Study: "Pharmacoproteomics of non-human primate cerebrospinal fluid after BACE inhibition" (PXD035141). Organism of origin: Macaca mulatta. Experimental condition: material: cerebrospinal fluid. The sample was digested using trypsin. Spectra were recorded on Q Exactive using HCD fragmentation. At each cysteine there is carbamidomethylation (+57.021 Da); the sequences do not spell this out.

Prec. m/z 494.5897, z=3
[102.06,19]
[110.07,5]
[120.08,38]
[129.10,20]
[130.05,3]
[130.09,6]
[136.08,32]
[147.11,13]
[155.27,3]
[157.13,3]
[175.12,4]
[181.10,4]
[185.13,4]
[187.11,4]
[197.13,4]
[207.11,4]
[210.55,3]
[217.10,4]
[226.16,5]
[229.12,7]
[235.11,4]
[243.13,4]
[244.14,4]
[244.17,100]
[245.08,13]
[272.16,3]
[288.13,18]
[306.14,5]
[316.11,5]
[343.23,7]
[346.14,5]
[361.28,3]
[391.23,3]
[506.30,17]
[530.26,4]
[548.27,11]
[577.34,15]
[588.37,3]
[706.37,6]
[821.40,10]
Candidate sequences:
#1 FSALELDEAYVPK 99%
Mods: none | Monoisotopic mass: 1480.7450 Da | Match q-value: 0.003 | Cleavage: one end was not made by the enzyme
Identified fragments: {"147.11": "y1", "244.17": "y2", "343.23": "y3", "506.30": "y4", "577.34": "y5", "706.37": "y6", "821.40": "y7", "235.11": "b2", "306.14": "b3", "548.27": "b5", "129.10": "y1-H2O", "130.09": "y1-NH3", "226.16": "y2-H2O", "217.10": "b2-H2O", "288.13": "b3-H2O", "530.26": "b5-H2O", "207.11": "a2", "157.13": "int(AL-CO)", "185.13": "int(AL)", "197.13": "int(VP)", "229.12": "int(LD)", "243.13": "int(LE)", "245.08": "int(DE)", "272.16": "int(SAL)", "316.11": "int(DEA)", "102.06": "Imm-E", "120.08": "Imm-F", "136.08": "Imm-Y"}